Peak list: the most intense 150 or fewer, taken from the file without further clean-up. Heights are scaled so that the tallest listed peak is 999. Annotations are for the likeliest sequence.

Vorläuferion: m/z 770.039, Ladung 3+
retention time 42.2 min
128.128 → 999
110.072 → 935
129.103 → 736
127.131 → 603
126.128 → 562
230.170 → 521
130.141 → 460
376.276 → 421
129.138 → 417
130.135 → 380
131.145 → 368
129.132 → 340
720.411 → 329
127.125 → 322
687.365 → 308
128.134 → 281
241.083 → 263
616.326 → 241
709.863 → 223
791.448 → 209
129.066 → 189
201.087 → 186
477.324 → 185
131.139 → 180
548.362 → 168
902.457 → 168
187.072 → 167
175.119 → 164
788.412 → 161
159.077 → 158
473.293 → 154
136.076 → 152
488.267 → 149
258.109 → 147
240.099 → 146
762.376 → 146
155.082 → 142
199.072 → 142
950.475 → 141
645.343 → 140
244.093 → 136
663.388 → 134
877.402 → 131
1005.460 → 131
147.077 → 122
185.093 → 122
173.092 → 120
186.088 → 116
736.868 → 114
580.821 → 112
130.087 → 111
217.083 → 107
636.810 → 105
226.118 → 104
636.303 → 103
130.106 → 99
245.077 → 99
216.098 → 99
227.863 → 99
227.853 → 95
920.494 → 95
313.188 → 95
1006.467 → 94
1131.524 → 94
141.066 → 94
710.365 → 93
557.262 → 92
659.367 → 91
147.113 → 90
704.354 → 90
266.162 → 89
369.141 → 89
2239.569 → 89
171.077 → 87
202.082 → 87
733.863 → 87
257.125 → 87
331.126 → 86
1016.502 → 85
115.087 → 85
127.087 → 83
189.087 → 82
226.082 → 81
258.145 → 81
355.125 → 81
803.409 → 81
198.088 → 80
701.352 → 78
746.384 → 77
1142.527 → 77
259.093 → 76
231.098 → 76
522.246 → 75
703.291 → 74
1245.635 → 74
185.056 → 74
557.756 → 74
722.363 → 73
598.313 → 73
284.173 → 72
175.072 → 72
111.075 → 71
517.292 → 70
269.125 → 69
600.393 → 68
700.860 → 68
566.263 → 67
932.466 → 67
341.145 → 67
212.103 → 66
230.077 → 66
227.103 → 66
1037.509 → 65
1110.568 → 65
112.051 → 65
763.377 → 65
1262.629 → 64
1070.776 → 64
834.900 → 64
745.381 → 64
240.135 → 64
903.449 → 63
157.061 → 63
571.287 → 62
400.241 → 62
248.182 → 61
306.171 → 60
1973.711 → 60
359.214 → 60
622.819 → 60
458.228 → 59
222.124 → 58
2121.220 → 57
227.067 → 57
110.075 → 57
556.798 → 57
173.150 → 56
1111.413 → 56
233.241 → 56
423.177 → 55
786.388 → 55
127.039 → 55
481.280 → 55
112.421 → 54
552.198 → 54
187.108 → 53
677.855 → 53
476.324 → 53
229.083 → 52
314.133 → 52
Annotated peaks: y1 376.28; y2 477.32; y3 548.36; y4 663.39; y5 720.41; y6 791.45; y7 920.49; b3 488.27; b4 616.33; b5 687.37; b6 788.41; b7 902.46; b8 1016.50; b9 1131.52; b4-H2O 598.31; a5 659.37; int(EAG-H2O) 240.10; int(AGD) 244.09; int(EAG) 258.11; whole tag 230.17; reporter ion 126.13; reporter ion 127.13; reporter ion 127.13; reporter ion 128.13; reporter ion 128.13; reporter ion 129.13; reporter ion 129.14; reporter ion 130.14; reporter ion 130.14; reporter ion 131.14; reporter ion 131.15
Top hit: (tmt)-NGSQATNNDQEEAGDATK(tmt)
ID confidence: almost certain, 99%
PTMs: a TMT 6/10/11-plex tag on the N-terminus and a TMT 6/10/11-plex tag on K18
Calculated monoisotopic mass: 2307.0981 Da
Intensity explained: 42%
Backbone bonds with an ion: 14 of 17
Protein: protein-serine/threonine phosphatase (Cg17746, Q9VZS1)
Taxon: Drosophila melanogaster
Observed mass: 2307.095 Da
Order taken from the database: N1-S3, Q10-E11

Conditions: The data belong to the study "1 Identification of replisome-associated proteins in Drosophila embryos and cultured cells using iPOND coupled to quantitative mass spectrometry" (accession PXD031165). Derived from Drosophila melanogaster. The sample: extract: iPOND streptavidin pull-down of EdU-labelled nascent chromatin; multiplexed conditions: EdU pulse and thymidine chase replicates. The digestion used trypsin. Fragmented using HCD.